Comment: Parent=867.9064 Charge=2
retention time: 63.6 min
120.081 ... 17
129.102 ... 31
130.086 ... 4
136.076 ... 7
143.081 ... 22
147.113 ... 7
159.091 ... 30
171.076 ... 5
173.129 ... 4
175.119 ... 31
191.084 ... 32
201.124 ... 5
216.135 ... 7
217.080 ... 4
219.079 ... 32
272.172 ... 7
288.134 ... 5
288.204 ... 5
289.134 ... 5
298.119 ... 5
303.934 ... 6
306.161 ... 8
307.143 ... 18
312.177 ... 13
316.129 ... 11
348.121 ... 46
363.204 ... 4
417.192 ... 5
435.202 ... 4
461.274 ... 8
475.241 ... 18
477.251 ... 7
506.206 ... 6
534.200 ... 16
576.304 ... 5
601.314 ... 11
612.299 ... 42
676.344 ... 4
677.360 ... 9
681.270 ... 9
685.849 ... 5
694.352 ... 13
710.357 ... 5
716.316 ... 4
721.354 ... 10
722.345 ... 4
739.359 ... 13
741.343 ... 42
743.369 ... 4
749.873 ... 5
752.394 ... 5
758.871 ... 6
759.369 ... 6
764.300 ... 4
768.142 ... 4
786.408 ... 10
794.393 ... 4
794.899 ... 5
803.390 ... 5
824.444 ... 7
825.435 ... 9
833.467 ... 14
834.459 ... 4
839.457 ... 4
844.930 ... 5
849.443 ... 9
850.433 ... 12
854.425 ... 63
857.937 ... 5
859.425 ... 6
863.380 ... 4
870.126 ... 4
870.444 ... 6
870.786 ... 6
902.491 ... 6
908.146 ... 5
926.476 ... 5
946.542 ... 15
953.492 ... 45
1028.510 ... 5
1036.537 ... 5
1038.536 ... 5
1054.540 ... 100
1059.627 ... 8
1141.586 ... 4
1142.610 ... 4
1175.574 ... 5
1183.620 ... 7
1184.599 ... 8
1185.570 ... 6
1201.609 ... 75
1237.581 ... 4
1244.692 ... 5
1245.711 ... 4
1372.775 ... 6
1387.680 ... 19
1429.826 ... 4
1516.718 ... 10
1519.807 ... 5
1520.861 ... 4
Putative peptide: SMEWFTVIEHYHR, probability 99%
PTMs: none
Elemental formula: C80H111N21O21S
Calculated mass: 1733.7984 Da
Error: -0.1 ppm
Intensity explained: 63%
Bond coverage: 11 of 12
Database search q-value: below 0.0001
Measured neutral mass: 1733.798 Da
Assignments: 120.08 -> Imm-F | 136.08 -> Imm-Y | 159.09 -> Imm-W | 173.13 -> internal-TV-CO | 175.12 -> y1 | 191.08 -> a2 | 201.12 -> internal-TV | 219.08 -> b2 | 288.13 -> internal-EW-CO | 298.12 -> internal-EW-H2O | 312.18 -> y2 | 316.13 -> internal-EW | 348.12 -> b3 | 417.19 -> internal-WFT-H2O | 435.20 -> internal-WFT | 461.27 -> internal-FTVI | 475.24 -> y3 | 477.25 -> y7++ | 506.21 -> a4 | 534.20 -> b4 | 601.31 -> y9++ | 612.30 -> y4 | 681.27 -> b5 | 694.35 -> y10++ | 741.34 -> y5 | 758.87 -> y11++ | 759.37 -> y11++ 13C | 764.30 -> b6-H2O | 854.43 -> y6 | 863.38 -> b7-H2O | 953.49 -> y7 | 1036.54 -> y8-H2O | 1054.54 -> y8 | 1201.61 -> y9 | 1387.68 -> y10 | 1516.72 -> y11

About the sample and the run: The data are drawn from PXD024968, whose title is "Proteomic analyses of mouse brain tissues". The sample was taken from Mus musculus. Proteins were proteolysed with trypsin. Tandem mass spectra were obtained on Q Exactive HF by means of HCD fragmentation.